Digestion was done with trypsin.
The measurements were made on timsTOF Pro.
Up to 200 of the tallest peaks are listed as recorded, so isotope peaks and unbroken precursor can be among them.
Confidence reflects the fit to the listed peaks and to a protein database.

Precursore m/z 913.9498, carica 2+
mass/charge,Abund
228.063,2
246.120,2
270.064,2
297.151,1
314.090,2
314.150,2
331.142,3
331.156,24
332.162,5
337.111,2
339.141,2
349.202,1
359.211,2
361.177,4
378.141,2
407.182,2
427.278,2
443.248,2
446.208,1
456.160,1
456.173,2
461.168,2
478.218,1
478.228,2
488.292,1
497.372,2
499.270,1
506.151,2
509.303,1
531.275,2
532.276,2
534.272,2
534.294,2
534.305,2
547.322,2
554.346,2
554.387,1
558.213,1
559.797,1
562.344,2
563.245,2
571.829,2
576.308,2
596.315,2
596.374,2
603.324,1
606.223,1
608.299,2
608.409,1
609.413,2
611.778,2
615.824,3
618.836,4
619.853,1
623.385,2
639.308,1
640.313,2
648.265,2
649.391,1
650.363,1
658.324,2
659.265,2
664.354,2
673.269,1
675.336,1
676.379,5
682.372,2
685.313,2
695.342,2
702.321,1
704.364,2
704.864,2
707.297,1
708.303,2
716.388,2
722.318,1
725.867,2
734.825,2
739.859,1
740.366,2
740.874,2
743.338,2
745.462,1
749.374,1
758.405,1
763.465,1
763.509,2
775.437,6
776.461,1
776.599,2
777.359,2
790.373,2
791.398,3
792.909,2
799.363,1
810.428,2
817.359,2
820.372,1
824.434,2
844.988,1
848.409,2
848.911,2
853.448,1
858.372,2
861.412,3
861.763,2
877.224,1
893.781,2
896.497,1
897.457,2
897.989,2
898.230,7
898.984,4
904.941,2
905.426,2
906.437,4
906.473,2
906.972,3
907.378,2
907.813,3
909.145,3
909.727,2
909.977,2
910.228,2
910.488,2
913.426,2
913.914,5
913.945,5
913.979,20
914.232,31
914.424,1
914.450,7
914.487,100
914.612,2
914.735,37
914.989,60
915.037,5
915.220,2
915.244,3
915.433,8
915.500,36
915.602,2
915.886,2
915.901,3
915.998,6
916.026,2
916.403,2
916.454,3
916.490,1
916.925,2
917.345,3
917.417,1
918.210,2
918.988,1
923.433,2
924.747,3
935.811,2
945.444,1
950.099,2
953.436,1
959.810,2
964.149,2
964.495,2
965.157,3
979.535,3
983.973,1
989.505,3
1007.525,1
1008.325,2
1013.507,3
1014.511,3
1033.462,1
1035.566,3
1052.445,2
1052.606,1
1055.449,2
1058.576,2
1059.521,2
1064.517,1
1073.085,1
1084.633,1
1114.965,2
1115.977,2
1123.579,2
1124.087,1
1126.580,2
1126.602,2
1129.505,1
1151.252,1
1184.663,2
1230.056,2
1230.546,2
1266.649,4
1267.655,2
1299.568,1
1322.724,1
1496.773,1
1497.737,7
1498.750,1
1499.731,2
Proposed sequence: AALPSHVVTMLDNFPTN (tentative, 45%) or anything else (tentative, 55%)
Peak labels:
- y3, 331.156
- y3 isotope, 332.162
- y4, 478.228
- b13 2+, 675.336
- b7, 676.379
- y6, 707.297
- b14-NH3 2+, 740.366
- b14-NH3 2+ isotope, 740.874
- b8, 775.437
- y14-H2O 2+, 777.359
- y7, 820.372
- prec-H2O 2+, 904.941
- a10, 979.535
- b10-H2O, 989.505
- b10, 1007.525
- b14, 1496.773